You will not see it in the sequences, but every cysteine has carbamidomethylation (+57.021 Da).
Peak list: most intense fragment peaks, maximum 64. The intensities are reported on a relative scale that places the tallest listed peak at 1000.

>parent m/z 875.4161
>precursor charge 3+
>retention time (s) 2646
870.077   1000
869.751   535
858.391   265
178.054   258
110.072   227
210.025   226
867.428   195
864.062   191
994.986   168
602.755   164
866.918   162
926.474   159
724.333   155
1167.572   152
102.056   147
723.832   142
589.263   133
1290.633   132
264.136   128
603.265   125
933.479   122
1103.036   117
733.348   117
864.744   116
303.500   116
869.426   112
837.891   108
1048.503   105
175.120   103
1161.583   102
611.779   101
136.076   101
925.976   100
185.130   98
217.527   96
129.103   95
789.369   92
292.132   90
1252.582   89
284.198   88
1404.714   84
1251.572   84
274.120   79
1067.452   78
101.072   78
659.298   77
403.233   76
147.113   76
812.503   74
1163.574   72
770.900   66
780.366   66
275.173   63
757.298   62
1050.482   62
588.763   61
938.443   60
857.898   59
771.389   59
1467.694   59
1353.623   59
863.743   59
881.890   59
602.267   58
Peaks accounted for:
ion	m/z
y1+	147.11
y2+	275.17
y3+	403.23
y6+	733.35
y8+	933.48
y9+	1048.50
y10+	1161.58
y11+	1290.63
y13++	770.90
y16++	925.98
b2+	292.13
y1-H2O+	129.10
b2-H2O+	274.12
b6-NH3+	757.30
b9-NH3+	1067.45
b10-H2O++	602.27
b10-NH3++	602.76
b11-NH3++	659.30
b12-NH3++	723.83
b13-NH3++	780.37
b14-NH3++	837.89
a1+	101.07
a2+	264.14
precursor-H2O+++	869.43
precursor-NH3+++	869.75
Imm-E	102.06
Imm-H	110.07
Imm-Y	136.08
b12-NH3++ isotope	724.33
y16++ isotope	926.47
Match: QYETDHPNVHIELDSLNTDQQK [very likely]
Formula: C111H170N32O42; Precursor mass error: +4.4 ppm; Intensity explained: 43%; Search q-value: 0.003; Precursor neutral mass: 2623.226 Da

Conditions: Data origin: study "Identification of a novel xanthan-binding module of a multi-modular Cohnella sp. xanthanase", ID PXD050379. Derived from Cohnella sp. Conditions of this sample: strain: 56 VKM B-36720; genome: JAZDQE000000000; material: culture supernatant (secretome); extract: in-gel tryptic digest. Proteins were digested with trypsin. Acquired on Q Exactive HF with HCD.